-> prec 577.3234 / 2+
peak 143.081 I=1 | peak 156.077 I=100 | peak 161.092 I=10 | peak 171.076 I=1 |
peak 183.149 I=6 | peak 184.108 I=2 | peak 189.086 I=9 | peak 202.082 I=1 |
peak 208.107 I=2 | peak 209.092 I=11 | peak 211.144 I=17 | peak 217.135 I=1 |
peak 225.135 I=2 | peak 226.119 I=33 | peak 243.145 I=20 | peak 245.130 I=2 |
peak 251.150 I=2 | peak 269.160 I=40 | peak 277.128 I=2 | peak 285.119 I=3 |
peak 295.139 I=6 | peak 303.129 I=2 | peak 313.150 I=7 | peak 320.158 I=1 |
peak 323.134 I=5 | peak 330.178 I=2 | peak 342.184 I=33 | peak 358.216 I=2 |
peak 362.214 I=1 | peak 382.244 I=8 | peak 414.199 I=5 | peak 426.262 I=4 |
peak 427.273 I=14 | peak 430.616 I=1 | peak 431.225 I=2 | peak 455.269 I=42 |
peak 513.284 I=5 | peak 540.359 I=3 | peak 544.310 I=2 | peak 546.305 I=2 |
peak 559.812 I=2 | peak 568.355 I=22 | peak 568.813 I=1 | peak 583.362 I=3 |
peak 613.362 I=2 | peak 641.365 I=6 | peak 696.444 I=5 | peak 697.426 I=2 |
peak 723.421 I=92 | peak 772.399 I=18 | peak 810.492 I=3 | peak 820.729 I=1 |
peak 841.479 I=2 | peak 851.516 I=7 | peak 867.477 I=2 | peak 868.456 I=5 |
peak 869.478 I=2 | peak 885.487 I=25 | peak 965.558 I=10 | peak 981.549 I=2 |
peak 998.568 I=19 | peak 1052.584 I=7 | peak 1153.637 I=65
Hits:
  TSNKPLMIIH - almost certain
Modifications: none
Chemical formula: C51H88N14O14S
Mass error: -0.2 ppm
Matched intensity: 84%
Cleavages seen: 8 of 9
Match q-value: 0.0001
Specificity: one end was not made by the enzyme
Order taken from the database: P5-L6
What each peak is:
mz,ion
156.08,y1
161.09,a2
171.08,b2-H2O
183.15,int. PL-CO
189.09,b2
202.08,int. SN
211.14,int. PL
217.14,int. LM-CO
243.15,int. NK
245.13,int. LM
251.15,y2-H2O
269.16,y2
285.12,b3-H2O
303.13,b3
330.18,int. SNK
342.18,int. PLM
358.22,int. LMI
362.21,y6 2+
382.24,y3
414.20,b4-NH3
426.26,y7 2+
431.23,b4
455.27,int. PLMI
513.28,y4
568.36,int. PLMII
568.81,p-NH3 2+
613.36,a6
641.37,b6
723.42,y6
772.40,b7
851.52,y7
867.48,b8-H2O
868.46,b8-NH3
885.49,b8
965.56,y8
981.55,b9-NH3
998.57,b9
1052.58,y9
1153.64,p

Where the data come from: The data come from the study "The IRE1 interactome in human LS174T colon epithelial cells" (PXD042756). Sample: Homo sapiens. Enzyme used for proteolysis: trypsin. MS instrument: Q Exactive. Where isotope peaks gave a fragment's charge, it was converted to its singly charged m/z.